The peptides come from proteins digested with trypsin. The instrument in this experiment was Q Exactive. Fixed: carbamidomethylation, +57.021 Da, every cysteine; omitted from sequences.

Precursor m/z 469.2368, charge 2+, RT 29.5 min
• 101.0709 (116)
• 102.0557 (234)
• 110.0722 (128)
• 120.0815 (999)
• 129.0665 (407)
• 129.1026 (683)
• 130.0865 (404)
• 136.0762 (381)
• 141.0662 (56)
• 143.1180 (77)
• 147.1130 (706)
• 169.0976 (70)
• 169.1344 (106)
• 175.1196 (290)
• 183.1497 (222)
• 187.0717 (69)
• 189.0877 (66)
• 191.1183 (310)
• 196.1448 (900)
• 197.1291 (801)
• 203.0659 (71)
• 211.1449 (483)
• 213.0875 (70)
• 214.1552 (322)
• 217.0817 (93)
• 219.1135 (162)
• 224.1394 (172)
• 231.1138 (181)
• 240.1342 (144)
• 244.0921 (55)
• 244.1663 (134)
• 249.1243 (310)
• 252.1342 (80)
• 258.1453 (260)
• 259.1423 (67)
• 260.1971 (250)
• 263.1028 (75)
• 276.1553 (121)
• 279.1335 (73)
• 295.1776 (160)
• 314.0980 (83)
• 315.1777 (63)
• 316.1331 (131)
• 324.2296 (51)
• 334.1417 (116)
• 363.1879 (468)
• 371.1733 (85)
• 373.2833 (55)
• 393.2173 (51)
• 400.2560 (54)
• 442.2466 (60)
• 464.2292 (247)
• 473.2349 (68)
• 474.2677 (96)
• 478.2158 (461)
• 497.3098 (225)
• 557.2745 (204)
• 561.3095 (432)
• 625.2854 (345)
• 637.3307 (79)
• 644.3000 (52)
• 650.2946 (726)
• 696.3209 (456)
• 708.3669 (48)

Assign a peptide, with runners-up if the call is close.
QIAFDSEK
Conf.: 99%

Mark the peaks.
101.0709 a1
102.0557 E immonium
120.0815 F immonium
129.1026 y1-H2O
130.0865 y1-NH3
147.1130 y1
214.1552 a2
224.1394 b2-H2O
258.1453 y2-H2O
276.1553 y2
295.1776 b3-H2O
334.1417 int. AFD
363.1879 y3
442.2466 b4-H2O
478.2158 y4
557.2745 b5-H2O
625.2854 y5
644.3000 b6-H2O
696.3209 y6

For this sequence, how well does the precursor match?
The error is +4.0 ppm relative to the theoretical m/z of 469.2349.

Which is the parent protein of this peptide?
Small ribosomal subunit protein bS16 (rpsP, A0A0B7GYM5, Treponema phagedenis), residues 57 to 64.

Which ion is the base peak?
m/z 120.0815 is assigned as F immonium, that is, the immonium ion of phenylalanine.